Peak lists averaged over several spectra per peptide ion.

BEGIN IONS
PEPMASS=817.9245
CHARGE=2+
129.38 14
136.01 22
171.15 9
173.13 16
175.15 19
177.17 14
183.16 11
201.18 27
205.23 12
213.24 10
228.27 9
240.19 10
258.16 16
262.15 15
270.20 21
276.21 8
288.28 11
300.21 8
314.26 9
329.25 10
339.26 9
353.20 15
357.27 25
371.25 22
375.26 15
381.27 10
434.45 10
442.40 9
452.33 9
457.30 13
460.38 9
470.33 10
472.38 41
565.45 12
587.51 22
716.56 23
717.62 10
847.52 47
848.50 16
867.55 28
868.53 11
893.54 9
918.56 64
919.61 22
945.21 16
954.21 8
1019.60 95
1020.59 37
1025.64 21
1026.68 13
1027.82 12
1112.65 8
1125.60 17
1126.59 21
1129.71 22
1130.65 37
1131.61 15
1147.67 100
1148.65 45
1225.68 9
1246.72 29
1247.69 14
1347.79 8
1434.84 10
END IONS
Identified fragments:
- y1 +R, 175.15
- y4 +ALL, 472.38
- y5 +D, 587.51
- y6 +E, 716.56
- y7 +M, 847.52
- y8 +A, 918.56
- y9 +T, 1019.60
- y10 +Q, 1147.67
- y11 +V, 1246.72
- y12 +T, 1347.79
- y13 +S, 1434.84
- b2 +IS, 201.18
- y10-NH3, 1130.65
- b2-H2O, 183.16
- b3-H2O, 270.20
- b4-H2O, 371.25
- b5-H2O, 470.33
- a2, 173.13
- a5, 460.38
- b3 or y2, 288.28
- y6 iso1, 717.62
- y7 iso1, 848.50
- y9 iso1, 1020.59
- y10-NH3 iso1, 1131.61
- y10 iso1, 1148.65
- y11 iso1, 1247.69
Best match: ISSTVQTAMEDALLR
Confidence: very high, 99%
Runners-up: -
Modified residues: none | Bond coverage: 11 of 14 | Residues the ladder does not order: I1-S2, A12-L14

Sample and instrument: Sampled organism(s): Zea mays. Peptides were fragmented with HCD. MS2 resolution: low (0.5 m/z tolerance).